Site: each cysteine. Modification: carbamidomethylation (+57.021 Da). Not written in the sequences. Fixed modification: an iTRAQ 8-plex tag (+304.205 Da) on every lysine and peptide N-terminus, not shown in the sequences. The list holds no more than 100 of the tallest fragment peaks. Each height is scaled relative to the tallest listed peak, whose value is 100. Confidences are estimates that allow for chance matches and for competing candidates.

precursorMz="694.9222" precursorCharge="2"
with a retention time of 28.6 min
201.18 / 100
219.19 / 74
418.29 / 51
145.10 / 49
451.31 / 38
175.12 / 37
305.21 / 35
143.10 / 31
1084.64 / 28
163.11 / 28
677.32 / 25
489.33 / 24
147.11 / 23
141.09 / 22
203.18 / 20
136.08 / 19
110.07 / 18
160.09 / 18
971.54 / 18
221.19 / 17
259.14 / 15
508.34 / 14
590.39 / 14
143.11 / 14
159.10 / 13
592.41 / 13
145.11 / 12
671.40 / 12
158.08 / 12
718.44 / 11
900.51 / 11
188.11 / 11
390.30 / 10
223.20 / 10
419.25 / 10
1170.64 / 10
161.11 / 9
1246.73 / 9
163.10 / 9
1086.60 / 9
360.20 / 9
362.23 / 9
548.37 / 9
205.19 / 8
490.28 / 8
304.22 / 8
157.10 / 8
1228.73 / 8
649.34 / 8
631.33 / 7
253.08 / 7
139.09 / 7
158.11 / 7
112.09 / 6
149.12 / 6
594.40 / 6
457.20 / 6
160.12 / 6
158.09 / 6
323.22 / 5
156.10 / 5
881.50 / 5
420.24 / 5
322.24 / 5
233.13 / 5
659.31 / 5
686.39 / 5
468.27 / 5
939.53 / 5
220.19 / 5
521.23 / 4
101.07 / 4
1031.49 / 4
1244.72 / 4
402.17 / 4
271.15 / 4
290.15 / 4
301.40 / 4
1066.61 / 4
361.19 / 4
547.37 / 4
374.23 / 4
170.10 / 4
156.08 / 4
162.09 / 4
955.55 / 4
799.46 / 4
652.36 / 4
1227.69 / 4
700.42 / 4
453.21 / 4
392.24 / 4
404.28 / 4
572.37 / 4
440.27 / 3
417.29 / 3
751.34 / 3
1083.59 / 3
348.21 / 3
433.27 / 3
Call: LATQYGK
ID confidence: 99%
Mods: only the fixed ones
Elemental formula: C49[13C]14H105N15[15N]2O17
Calculated monoisotopic mass: 1387.8285 Da
Precursor mass error: +1.0 ppm
Share of listed intensity explained: 19%
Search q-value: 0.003
Precursor neutral mass: 1387.830 Da
Specificity: one end was not made by the enzyme
Order not shown by the fragments: none
Peak labels:
y1: 451.31
y2: 508.34
y3: 671.40
y4: 799.46
y5: 900.51
y6: 971.54
b1: 418.29
b2: 489.33
b4: 718.44
b5: 881.50
b3-H2O: 572.37
b4-H2O: 700.42
a1: 390.30
Q immonium: 101.07
Y immonium: 136.08

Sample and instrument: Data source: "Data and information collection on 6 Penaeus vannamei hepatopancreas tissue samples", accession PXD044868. The sample was taken from Penaeus vannamei. Proteins were digested with trypsin. Instrument for these spectra: Q Exactive HF.